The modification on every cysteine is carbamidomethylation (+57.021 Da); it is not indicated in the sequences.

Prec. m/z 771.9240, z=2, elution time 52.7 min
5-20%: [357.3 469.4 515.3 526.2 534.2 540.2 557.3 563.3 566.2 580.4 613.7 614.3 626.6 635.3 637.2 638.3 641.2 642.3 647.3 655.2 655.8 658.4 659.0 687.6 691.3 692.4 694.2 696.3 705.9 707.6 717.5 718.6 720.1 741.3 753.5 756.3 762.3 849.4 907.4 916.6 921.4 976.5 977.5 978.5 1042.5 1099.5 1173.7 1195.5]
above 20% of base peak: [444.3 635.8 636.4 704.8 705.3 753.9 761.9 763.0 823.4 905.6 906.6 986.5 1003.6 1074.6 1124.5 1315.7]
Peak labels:
| m/z | ion |
|---|---|
| 357.3 | y3 |
| 444.3 | y4 |
| 469.4 | b5 |
| 515.3 | y5 |
| 540.2 | b6 |
| 687.6 | y7 |
| 763.0 | p-H2O²⁺ |
| 916.6 | y9 |
| 986.5 | y10-NH3 |
| 1003.6 | y10 |
| 1074.6 | y11 |
| 1099.5 | b12 |
| 1173.7 | y12 |
Proposed peptide: IGAQVASTQTAASPLK, probability 99%
Elemental formula: C66H115N19O23 | Calculated monoisotopic mass: 1541.8413 Da | Backbone bonds with an ion: 8 of 15 | Source protein: Calcium-transporting ATPase (AB1Y20_008730, A0AB34IU29) | Position in protein: 235-250 | Organism: Prymnesium parvum | Precursor neutral mass: 1541.833 Da

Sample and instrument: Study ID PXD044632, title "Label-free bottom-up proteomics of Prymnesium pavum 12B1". In terms of species, the sample is from Prymnesium parvum. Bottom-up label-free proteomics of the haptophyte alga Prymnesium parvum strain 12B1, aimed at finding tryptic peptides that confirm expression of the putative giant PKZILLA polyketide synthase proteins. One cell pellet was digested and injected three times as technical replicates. The sample: strain: 12B1; material: lyophilized cell pellet; extract: tryptic peptides (urea/SDS lysate). The digest was prepared with trypsin. The instrument in this experiment was Orbitrap Fusion; ions were fragmented by CID. MS2 resolution: low (0.5 m/z tolerance).